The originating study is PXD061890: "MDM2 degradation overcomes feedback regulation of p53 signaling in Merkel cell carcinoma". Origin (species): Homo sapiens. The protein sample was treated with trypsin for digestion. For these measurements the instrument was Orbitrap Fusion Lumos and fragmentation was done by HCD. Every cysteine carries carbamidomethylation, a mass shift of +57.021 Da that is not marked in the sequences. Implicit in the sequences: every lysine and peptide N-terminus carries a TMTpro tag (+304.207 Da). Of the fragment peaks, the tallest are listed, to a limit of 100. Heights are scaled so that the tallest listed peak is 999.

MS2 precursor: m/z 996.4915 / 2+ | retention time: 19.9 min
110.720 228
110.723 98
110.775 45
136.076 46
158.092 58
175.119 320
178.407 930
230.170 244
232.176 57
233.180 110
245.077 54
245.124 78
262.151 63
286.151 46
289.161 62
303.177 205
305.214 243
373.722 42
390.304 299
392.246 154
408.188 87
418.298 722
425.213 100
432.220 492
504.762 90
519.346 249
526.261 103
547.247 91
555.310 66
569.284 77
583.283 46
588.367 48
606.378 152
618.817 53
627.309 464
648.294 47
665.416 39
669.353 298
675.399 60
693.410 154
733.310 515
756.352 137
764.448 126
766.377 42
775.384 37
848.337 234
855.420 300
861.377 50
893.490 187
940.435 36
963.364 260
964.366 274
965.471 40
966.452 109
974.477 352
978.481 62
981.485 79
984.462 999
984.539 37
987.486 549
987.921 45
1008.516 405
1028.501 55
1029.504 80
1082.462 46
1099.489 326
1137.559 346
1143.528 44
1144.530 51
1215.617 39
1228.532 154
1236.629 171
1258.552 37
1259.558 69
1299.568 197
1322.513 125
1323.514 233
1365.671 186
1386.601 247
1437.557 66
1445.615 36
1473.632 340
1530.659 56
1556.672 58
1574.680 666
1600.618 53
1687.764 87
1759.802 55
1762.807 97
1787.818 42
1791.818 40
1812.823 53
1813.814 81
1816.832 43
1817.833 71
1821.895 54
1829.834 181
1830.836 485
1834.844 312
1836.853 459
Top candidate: LTSSAEDEVETTYSR
Match confidence: secure
Not ruled out: none
Modified residues: only the fixed ones
Elemental formula: C77[13C]7H135N19[15N]2O34
Precursor mass error: +1.4 ppm
Share of listed intensity explained: 51%
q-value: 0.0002
From protein: Probable helicase with zinc finger domain (HELZ, P42694)
Position in protein: 1561-1575
Species: Homo sapiens
Measured neutral mass: 1990.968 Da
Annotation: {"imm. Y": 136.08, "y1-NH3": 158.09, "y1": 175.12, "ED internal": 245.08, "y2-NH3": 245.12, "y2": 262.15, "whole tag": 305.21, "a1": 390.30, "y3-NH3": 408.19, "b1": 418.30, "y3": 425.21, "b2": 519.35, "y4": 526.26, "b3-H2O": 588.37, "b3": 606.38, "y5": 627.31, "a4": 665.42, "b4-H2O": 675.40, "b4": 693.41, "y6": 756.35, "b5": 764.45, "y7": 855.42, "b6": 893.49, "y8-H2O": 966.45, "y8": 984.46, "prec-H2O++": 987.49, "b7": 1008.52, "y9-NH3": 1082.46, "y9": 1099.49, "b8": 1137.56, "y10": 1228.53, "b9": 1236.63, "y11": 1299.57, "b10": 1365.67, "y12": 1386.60, "y13": 1473.63, "y14-H2O": 1556.67, "y14": 1574.68}